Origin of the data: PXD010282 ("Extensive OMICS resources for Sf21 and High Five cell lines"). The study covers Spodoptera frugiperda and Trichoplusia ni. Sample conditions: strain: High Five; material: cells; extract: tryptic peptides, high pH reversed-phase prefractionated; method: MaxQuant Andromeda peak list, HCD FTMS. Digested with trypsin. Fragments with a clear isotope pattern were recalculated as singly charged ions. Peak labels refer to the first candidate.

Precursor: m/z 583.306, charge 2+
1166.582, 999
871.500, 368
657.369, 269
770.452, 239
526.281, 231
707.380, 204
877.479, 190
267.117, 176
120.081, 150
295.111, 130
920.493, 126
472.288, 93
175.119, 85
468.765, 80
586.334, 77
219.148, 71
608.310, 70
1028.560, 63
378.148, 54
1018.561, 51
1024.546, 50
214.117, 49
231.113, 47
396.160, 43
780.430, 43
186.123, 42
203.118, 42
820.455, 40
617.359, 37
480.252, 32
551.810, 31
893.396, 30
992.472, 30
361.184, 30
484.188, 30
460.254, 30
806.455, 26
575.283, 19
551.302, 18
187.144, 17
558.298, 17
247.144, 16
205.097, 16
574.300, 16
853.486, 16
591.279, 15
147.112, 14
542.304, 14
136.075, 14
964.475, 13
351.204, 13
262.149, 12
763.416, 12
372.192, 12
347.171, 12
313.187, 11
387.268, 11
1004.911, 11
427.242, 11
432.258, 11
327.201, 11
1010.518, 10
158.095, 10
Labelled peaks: 120.081 [immonium F] | 158.095 [y1-NH3] | 175.119 [y1] | 231.113 [b2-CH4SO] | 262.149 [y2] | 267.117 [a2] | 295.111 [b2] | 378.148 [b3-H2O] | 396.160 [b3] | 427.242 [y8-H2O(2+)] | 472.288 [y4] | 551.302 [prec-CH4SO(2+)] | 574.300 [prec-H2O(2+)] | 586.334 [y5] | 657.369 [y6] | 770.452 [y7] | 853.486 [y8-H2O] | 871.500 [y8] | 1018.561 [y9]
Top candidate: M[Oxidation]FTIANPLSR
Estimated probability: 0.99
Other contenders: n/a
Chemical formula: C51H84N14O15S | Theoretical neutral mass: 1164.5961 Da | Explained intensity: 40% | Bonds covered: 8 of 9 | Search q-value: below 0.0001 | Protein: Prolactin regulatory element-binding protein (LOC113501550, A0A7E5WDP1) | Taxon: Trichoplusia ni | Precursor neutral mass: 1164.597 Da | Order not shown by the fragments: P7-L8